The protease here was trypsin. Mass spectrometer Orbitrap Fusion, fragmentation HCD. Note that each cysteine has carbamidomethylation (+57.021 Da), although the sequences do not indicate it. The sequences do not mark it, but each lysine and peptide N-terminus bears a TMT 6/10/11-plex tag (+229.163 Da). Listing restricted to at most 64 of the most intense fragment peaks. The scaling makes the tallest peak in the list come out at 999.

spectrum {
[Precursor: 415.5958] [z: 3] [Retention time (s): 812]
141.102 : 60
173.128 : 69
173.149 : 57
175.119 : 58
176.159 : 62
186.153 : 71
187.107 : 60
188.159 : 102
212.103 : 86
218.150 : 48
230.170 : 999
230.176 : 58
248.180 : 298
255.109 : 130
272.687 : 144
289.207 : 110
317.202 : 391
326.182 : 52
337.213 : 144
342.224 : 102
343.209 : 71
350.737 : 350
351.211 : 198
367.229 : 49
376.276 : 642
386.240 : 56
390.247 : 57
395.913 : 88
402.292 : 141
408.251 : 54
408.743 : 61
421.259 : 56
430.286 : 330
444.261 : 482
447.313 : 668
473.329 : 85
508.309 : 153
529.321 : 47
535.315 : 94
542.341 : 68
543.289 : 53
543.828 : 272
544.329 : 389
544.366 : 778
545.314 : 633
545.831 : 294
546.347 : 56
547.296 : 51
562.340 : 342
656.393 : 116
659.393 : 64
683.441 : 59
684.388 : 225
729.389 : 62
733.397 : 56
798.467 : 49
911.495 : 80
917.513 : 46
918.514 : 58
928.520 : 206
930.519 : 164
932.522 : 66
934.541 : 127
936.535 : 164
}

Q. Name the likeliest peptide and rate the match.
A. SLDRPAK, 0.99

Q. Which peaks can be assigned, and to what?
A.
ion	m/z
y1	376.28
y2	447.31
y3	544.37
y3^2+	272.69
y4^2+	350.74
y5^2+	408.25
b1	317.20
b2	430.29
b3	545.31
b4^2+	351.21
b5	798.47
y4-NH3	683.44
y4-NH3^2+	342.22
b4-NH3	684.39
a1	289.21
a2	402.29
intact tag	230.17